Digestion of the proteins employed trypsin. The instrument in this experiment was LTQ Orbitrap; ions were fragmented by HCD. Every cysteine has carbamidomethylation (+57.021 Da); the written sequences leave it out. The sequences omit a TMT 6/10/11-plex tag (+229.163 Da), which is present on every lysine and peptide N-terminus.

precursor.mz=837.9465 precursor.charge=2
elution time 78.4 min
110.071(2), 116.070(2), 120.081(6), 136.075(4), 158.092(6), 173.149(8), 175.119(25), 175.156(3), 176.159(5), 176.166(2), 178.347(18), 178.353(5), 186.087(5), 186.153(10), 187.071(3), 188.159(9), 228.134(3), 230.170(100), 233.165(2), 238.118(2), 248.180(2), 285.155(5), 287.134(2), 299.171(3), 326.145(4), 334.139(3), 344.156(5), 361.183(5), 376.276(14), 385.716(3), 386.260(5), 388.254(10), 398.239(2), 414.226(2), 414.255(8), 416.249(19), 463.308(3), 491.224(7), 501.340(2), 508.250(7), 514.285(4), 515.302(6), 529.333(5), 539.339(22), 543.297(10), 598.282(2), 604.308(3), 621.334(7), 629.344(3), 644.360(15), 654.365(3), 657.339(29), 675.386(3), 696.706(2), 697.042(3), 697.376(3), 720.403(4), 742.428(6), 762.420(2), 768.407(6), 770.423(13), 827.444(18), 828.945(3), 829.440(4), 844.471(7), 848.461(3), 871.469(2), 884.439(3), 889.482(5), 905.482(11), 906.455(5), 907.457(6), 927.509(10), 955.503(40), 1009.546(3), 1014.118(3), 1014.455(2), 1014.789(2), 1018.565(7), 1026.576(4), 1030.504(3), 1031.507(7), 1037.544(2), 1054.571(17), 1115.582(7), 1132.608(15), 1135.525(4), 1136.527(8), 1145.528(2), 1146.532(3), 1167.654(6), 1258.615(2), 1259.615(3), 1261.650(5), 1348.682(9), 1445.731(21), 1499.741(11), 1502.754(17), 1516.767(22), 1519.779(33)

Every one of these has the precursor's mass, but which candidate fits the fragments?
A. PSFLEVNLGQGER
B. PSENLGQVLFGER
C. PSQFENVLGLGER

The answer is PSENLGQVLFGER, option B.

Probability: 0.90
Peak annotations:
ion	m/z
imm(F)	120.081
y1-NH3	158.092
y1	175.119
whole tag	230.170
int. NLG	285.155
y2-NH3	287.134
int. LGQ	299.171
int. FGE	334.139
y3-NH3	344.156
y3	361.183
a2	386.260
int. LGQV	398.239
b2	414.255
y4-NH3	491.224
y4	508.250
a3	515.302
b3	543.297
y5-NH3	604.308
y5	621.334
a4	629.344
b4	657.339
y6	720.403
a5	742.428
b5	770.423
b6	827.444
parent-H2O++	828.945
parent-NH3++	829.440
y7	848.461
y8	905.482
a7	927.509
b7	955.503
y9	1018.565
a8	1026.576
b8-NH3	1037.544
b8	1054.571
y10-NH3	1115.582
y10	1132.608
b9	1167.654
y11	1261.650
y12	1348.682